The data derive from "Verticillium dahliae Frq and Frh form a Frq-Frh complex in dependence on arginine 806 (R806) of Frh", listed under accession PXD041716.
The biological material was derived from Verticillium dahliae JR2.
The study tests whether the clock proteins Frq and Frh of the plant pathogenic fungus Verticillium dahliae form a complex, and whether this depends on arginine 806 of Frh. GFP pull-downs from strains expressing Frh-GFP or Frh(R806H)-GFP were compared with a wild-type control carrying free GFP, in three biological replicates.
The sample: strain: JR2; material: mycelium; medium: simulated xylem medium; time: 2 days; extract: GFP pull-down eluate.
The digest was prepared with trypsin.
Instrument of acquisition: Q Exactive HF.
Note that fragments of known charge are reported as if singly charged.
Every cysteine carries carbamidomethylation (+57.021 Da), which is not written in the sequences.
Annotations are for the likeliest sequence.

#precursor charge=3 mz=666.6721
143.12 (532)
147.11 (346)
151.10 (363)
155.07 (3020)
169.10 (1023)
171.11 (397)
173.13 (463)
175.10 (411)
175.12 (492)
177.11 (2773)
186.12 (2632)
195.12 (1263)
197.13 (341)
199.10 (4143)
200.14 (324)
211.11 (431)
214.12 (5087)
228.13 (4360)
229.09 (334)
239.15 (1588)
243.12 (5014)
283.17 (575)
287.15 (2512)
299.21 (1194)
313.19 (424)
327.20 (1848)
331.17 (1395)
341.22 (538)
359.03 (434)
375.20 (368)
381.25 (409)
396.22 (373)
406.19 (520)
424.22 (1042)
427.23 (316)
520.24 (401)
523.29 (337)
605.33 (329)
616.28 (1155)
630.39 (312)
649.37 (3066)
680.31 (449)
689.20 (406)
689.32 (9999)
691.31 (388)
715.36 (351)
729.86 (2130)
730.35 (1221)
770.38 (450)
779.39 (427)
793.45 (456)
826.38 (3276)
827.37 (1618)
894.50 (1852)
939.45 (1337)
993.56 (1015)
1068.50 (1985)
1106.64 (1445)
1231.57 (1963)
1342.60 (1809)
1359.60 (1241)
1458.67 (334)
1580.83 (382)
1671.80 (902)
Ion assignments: y(1) +R (175.12) | y(3) +CA (406.19) | y(5) +PW (689.32) | y(6) +H (826.38) | y(7) +I (939.45) | y(8) +E (1068.50) | y(9) +Y (1231.57) | y(9)²⁺ (616.28) | y(10) +Q (1359.60) | y(10)²⁺ (680.31) | y(11) +V (1458.67) | y(11)²⁺ (729.86) | y(12)²⁺ +V (779.39) | y(13) +N (1671.80) | b(3) +GGV (214.12) | b(4) +I (327.20) | y(10)-NH3 (1342.60) | y(12)-H2O²⁺ (770.38) | b(5)-NH3 (424.22) | b(6)-NH3 (523.29) | a(3) (186.12) | a(4) (299.21) | internal IN-CO (200.14) | internal IN (228.13) | internal NVV (313.19) | internal VQYE (520.24)
Candidate peptides:
  GGVINVVQYEIHPWCAR (firm)
Modified residues: only the fixed ones; Monoisotopic mass: 1996.9942 Da; Precursor error: +0.2 ppm; Matched intensity: 52%; Cleavages seen: 12 of 16; Order not shown by the fragments: G1-V3, P13-W14, C15-A16